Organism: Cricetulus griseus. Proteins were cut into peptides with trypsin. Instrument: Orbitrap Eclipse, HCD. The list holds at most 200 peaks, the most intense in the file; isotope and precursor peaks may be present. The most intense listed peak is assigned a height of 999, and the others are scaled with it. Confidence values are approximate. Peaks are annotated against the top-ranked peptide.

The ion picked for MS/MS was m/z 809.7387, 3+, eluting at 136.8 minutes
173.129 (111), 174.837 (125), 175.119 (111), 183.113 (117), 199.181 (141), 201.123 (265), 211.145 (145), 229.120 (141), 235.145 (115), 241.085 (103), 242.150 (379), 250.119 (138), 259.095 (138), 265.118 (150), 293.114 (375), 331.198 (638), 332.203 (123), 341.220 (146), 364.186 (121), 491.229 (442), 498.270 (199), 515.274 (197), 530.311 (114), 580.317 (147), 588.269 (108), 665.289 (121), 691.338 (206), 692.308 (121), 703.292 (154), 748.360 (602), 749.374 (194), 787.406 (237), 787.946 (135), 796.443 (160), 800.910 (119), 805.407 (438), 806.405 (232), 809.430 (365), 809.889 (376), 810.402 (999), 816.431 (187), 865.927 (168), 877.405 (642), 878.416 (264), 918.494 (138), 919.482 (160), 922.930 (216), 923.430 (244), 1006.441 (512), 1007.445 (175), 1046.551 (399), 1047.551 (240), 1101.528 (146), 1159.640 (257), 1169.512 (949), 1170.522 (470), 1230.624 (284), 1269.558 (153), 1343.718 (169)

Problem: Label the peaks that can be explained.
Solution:
331.198,y3
491.229,y4
691.338,y6
748.360,y7
877.405,y8
1006.441,y9
1169.512,y10
201.123,b2
364.186,b3
805.407,b7
918.494,b8
1046.551,b9
1159.640,b10
183.113,b2-H2O
787.406,b7-H2O
173.129,a2
242.150,internal-LQ
265.118,internal-YE-CO
293.114,internal-YE
341.220,internal-QVL
332.203,y3 isotope
806.405,b7 isotope
878.416,y8 isotope
1007.445,y9 isotope
1047.551,b9 isotope
1170.522,y10 isotope

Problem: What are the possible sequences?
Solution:
1) LSYVDQVLQLVYEEGSLC(cam)PSK 99%

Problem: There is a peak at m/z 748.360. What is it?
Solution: m/z 748.360 is y7: the last 7 residues (GSLCPSK), charge 1+.

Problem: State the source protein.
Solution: Cation-independent mannose-6-phosphate receptor (Igf2r, A0A8C2MX50), residues 1582 to 1602; number of other genes with the same peptide: 1.